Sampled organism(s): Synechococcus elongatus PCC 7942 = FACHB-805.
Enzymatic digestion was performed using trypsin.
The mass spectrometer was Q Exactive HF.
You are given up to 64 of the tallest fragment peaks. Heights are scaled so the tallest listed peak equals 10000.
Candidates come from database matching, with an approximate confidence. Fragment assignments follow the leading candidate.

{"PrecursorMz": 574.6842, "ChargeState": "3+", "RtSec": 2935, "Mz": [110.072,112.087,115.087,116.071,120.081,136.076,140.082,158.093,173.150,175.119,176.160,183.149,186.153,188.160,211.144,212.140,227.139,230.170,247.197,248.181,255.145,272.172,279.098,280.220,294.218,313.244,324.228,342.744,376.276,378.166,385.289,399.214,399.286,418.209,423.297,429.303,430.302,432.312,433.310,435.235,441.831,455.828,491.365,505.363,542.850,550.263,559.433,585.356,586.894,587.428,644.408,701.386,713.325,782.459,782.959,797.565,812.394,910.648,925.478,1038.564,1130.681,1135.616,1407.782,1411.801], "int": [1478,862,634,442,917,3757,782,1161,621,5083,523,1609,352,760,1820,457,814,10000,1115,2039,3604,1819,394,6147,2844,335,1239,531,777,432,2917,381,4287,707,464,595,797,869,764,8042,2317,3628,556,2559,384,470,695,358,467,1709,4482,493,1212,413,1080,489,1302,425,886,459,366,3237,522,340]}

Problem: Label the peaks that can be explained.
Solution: 175.119: y_1 +R, 272.172: y_2 +P, 435.235: y_3 +Y, 550.263: y_4 +D, 713.325: y_5 +Y, 812.394: y_6 +V, 925.478: y_7 +I, 1038.564: y_8 +L, 1135.616: y_9 +P, 587.428: b_1 +[+229.1629]-K[+229.1629], 294.218: b_1 2+, 342.744: b_2 2+ +P, 797.565: b_3 +L, 399.286: b_3 2+, 910.648: b_4 +I, 455.828: b_4 2+, 505.363: b_5 2+ +V, 586.894: b_6 2+ +Y, 644.408: b_7 2+ +D, 158.093: y_1-NH3, 255.145: y_2-NH3, 418.209: y_3-NH3, 559.433: a_1, 183.149: internal PL-CO, 211.144: internal PL, 279.098: internal YD, 324.228: internal PLI, 378.166: internal VYD, 423.297: internal PLIV, 701.386: internal PLIVYD, 112.087: immonium R-NH3, 136.076: immonium Y, 230.170: tag ion

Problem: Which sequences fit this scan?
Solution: [+229.1629]-K[+229.1629]PLIVYDYPR (secure, 99%)

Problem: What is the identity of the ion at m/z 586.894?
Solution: The annotation at m/z 586.894 is b_6 2+, which stands for the first 6 residues (KPLIVY), charge 2+.

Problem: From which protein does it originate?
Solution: Asparagine--tRNA ligase (asnS, Q31Q07), residues 348 to 357; it is shared, with other genes numbering 1.